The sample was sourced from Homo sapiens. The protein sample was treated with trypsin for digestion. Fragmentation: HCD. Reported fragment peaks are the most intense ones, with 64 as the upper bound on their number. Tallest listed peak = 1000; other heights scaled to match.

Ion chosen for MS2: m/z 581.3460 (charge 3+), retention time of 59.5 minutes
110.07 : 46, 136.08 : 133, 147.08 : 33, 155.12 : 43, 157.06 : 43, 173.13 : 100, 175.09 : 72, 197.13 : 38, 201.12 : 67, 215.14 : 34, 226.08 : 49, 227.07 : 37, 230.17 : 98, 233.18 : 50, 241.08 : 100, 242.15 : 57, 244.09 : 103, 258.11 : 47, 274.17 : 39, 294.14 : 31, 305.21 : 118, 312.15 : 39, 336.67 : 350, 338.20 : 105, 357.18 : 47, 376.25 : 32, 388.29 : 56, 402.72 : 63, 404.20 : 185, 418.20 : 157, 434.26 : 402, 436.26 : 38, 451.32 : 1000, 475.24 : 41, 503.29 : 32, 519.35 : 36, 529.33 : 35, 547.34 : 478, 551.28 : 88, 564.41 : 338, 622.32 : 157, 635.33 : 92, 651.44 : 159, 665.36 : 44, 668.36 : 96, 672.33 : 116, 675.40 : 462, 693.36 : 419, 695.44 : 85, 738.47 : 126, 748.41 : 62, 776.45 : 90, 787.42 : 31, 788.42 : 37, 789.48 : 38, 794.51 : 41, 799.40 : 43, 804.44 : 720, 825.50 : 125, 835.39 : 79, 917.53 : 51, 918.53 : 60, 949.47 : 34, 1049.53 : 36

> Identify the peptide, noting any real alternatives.
(tmtpro)-ELQELSSSIK(tmtpro)
Confidence: 0.99

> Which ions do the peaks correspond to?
{"int LS-28": 173.13, "int LS": 201.12, "int LQ": 242.15, "int QE": 258.11, "whole tag": 305.21, "b1": 434.26, "y1": 451.32, "a2": 519.35, "b2-18": 529.33, "b2": 547.34, "y2": 564.41, "y3": 651.44, "b3": 675.40, "y4": 738.47, "a4": 776.45, "b4-17": 787.42, "b4": 804.44, "y5": 825.50, "b5": 917.53, "b5 iso1": 918.53}

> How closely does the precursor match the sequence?
The theoretical value, m/z 581.3446, yields a relative error of +2.5 ppm.

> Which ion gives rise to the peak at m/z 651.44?
m/z: 651.44 | Ion: y3 | Description: the last 3 residues (SIK), charge 1+